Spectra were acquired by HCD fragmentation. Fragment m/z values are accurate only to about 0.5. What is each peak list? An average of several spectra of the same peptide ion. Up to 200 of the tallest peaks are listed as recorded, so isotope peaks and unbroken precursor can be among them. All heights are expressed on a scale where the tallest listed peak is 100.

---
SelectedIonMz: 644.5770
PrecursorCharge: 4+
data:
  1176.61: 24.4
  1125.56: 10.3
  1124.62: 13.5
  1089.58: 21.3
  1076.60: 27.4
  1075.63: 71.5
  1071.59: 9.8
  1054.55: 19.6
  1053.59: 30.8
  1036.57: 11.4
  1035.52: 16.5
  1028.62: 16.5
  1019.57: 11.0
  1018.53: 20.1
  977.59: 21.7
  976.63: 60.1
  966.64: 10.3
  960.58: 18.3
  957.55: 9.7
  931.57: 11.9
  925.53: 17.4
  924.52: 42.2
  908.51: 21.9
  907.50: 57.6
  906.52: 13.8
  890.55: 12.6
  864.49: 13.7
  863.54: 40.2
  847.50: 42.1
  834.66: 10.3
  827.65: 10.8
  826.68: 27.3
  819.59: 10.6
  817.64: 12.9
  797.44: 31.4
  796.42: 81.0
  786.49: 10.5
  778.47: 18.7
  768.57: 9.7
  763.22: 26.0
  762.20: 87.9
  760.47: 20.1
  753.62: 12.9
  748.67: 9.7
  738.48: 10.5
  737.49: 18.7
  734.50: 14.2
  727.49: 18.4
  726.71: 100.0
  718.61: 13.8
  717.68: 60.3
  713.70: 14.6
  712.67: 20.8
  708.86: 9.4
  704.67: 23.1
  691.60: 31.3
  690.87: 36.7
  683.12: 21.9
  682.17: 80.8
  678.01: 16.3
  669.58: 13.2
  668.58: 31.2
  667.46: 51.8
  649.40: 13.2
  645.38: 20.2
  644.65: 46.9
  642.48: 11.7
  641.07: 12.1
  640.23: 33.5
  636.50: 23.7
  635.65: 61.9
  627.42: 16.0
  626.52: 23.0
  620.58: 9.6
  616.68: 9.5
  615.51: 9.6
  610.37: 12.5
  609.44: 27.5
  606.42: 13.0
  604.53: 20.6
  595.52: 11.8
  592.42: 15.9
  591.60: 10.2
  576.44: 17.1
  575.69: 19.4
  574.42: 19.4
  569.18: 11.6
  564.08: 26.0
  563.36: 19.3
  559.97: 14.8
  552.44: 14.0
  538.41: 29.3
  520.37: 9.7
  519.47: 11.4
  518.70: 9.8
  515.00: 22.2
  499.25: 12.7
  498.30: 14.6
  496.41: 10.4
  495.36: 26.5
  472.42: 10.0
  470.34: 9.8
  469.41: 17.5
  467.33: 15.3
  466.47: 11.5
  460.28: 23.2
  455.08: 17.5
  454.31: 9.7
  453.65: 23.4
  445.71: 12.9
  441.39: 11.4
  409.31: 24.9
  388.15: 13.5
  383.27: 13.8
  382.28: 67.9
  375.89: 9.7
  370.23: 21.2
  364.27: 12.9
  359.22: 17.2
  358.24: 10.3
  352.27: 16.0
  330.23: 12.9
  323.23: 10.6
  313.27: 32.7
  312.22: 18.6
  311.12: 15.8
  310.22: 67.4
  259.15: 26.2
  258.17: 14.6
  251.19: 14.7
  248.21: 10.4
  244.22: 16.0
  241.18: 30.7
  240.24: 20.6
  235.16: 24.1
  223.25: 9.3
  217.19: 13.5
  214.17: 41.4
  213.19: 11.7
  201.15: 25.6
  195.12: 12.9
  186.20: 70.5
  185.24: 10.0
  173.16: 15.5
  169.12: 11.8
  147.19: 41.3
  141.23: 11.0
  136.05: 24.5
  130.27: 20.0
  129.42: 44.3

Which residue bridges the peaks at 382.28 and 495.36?
The gap equals 113.08 and corresponds to leucine or isoleucine (L/I), which has a residue mass of 113.08.

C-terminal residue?
It is lysine (K).

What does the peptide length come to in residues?
23 residues.

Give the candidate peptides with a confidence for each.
{"MLHLNKPPPPPGTAAEQEEEVYK": "near certain, 99%"}

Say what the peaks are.
136.05: imm. Y
147.19: y1
217.19: a2
310.22: y2
364.27: b3-H2O
382.28: b3
383.27: b3 iso1
409.31: y3
466.47: b8++
495.36: b4
496.41: b4 iso1
515.00: b9++
538.41: y4
609.44: b5
610.37: b5 iso1
667.46: y5
690.87: b13++
726.71: b14++
737.49: b6
738.48: b6 iso1
762.20: b15++
796.42: y6
797.44: y6 iso1
826.68: b16++
890.55: b17++
906.52: y7-H2O
924.52: y7
925.53: y7 iso1
931.57: b8
1028.62: b9
1035.52: y8-H2O
1036.57: y8-H2O iso1
1053.59: y8
1054.55: y8 iso1
1124.62: y9
1125.56: y9 iso1

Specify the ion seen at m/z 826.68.
Assignment for m/z 826.68: b16++, i.e. the first 16 residues (MLHLNKPPPPPGTAAE), charge 2+.

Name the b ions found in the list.
b3, b4, b5, b6, b8, b9, b13, b14, b15, b16 and b17.

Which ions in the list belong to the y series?
y1, y2, y3, y4, y5, y6, y7, y8 and y9.